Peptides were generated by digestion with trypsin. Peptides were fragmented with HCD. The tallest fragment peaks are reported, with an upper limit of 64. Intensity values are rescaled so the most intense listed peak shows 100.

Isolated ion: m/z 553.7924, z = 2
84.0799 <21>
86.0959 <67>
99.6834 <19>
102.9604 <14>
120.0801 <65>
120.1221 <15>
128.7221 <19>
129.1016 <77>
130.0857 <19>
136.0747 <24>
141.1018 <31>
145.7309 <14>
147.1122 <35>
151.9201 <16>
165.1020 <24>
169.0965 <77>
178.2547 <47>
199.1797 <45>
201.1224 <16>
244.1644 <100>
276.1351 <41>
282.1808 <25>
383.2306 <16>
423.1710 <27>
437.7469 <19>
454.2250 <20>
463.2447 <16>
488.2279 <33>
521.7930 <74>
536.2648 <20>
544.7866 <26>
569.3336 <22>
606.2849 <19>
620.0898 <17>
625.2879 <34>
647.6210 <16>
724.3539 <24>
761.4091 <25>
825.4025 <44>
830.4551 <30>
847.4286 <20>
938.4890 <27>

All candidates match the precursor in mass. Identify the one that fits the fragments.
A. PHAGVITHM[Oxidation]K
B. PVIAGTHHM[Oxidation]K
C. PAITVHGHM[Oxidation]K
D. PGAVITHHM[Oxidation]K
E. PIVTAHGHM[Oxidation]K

PAITVHGHM[Oxidation]K, labeled C.

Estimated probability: 99%
Interpreted peaks: Imm-K-NH3 84.0799; Imm-L/I 86.0959; y_1-H2O 129.1016; y_1-NH3 130.0857; a_2 141.1018; y_1 147.1122; b_2 169.0965; y_2-H2O 276.1351; b_3 282.1808; b_4 383.2306; y_4 488.2279; precursor-CH4SO^2+ 521.7930; precursor-H2O^2+ 544.7866; y_5 625.2879; y_6 724.3539; y_7-CH4SO 761.4091; y_7 825.4025; y_8 938.4890